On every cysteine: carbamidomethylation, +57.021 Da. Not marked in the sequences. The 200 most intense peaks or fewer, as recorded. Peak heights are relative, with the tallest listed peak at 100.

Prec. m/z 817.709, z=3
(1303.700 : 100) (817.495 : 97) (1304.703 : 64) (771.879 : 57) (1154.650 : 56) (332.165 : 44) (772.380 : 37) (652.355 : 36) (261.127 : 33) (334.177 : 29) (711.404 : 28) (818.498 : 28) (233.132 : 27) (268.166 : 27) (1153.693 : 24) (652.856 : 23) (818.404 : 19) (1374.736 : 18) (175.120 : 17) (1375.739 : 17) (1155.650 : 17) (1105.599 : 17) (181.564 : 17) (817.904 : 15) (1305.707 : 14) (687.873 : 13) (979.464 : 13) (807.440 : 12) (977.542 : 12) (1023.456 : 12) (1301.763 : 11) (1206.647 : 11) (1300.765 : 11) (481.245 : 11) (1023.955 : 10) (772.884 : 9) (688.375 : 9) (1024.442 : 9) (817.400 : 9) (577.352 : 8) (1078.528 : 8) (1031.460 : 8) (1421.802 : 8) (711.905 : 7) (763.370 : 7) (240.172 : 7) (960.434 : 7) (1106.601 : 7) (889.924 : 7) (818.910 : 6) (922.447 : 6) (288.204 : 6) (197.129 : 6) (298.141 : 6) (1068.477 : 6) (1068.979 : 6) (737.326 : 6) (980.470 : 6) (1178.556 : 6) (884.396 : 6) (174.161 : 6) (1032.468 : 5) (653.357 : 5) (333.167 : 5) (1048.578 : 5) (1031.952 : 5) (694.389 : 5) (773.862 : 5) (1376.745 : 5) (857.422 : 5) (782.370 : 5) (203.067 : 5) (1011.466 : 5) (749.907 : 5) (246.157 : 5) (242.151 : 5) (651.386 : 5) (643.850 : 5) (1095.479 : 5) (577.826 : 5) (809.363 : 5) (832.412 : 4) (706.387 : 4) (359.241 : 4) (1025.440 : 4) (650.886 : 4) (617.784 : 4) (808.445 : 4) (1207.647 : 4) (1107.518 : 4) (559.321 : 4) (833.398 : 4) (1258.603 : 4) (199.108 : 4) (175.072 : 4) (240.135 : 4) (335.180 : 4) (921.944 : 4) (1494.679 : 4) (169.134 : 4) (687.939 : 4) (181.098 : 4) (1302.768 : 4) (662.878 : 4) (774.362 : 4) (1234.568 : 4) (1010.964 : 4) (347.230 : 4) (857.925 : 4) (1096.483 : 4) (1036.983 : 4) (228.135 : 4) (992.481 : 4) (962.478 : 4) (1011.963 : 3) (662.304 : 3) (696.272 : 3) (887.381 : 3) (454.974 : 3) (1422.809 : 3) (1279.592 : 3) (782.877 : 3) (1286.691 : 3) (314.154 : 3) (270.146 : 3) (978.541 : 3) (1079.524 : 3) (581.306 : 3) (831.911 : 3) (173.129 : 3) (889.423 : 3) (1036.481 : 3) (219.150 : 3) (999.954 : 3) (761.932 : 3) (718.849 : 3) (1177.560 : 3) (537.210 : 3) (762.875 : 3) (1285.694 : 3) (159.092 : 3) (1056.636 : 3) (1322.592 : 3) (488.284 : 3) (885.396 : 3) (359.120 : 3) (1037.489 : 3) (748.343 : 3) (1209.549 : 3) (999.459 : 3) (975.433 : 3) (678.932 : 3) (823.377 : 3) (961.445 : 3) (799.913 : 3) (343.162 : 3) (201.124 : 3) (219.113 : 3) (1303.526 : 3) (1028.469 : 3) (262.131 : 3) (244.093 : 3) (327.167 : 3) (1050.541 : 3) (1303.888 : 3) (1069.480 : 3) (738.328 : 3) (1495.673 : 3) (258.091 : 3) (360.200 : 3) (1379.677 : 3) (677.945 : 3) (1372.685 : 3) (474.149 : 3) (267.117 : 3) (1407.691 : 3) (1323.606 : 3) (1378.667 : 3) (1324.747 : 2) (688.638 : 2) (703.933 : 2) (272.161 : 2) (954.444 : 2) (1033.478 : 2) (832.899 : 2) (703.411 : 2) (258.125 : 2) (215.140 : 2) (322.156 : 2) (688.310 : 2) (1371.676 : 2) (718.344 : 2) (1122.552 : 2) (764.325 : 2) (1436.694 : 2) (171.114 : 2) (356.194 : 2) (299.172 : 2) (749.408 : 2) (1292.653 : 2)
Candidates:
  DSLDNEDVQLNLAHCYLEM[Oxidation]R (90%)
Mods: oxidation on M19; Chemical formula: C101H159N29O38S2; Intensity explained: 10%; Backbone bonds with an ion: 13 of 19; Protein match: RNA polymerase-associated protein CTR9 (CTR9, P89105); Position in protein: 726-745; Protein's organism: Saccharomyces cerevisiae; Residues whose order the peaks leave open: D1-S2, N5-E6, N11-L12, C15-E18
Assignments: 175.120 -> y1, 322.156 -> y2, 887.381 -> y6, 1024.442 -> y7, 1095.479 -> y8, 1322.592 -> y10, 718.344 -> y11(2+), 782.370 -> y12(2+), 831.911 -> y13(2+), 889.423 -> y14(2+), 1010.964 -> y16(2+), 1068.477 -> y17(2+), 203.067 -> b2, 823.377 -> y6-CH4SO, 960.434 -> y7-CH4SO, 1258.603 -> y10-CH4SO, 799.913 -> y13-CH4SO(2+), 857.422 -> y14-CH4SO(2+), 1036.481 -> y17-CH4SO(2+), 298.141 -> b3-H2O, 773.862 -> b14-H2O(2+), 175.072 -> a2, 718.849 -> y11(2+) iso1, 774.362 -> b14-H2O(2+) iso1, 782.877 -> y12(2+) iso1, 832.412 -> y13(2+) iso1, 857.925 -> y14-CH4SO(2+) iso1, 889.924 -> y14(2+) iso1, 961.445 -> y7-CH4SO iso1, 1011.466 -> y16(2+) iso1, 1011.963 -> y16(2+) iso2, 1025.440 -> y7 iso1, 1036.983 -> y17-CH4SO(2+) iso1, 1037.489 -> y17-CH4SO(2+) iso2, 1068.979 -> y17(2+) iso1, 1069.480 -> y17(2+) iso2, 1096.483 -> y8 iso1, 1323.606 -> y10 iso1

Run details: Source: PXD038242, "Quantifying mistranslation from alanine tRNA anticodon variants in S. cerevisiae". Species: Saccharomyces cerevisiae. Sample conditions: material: cells; medium: medium lacking leucine and uracil. Digestion: trypsin. Measured on Orbitrap Eclipse (HCD).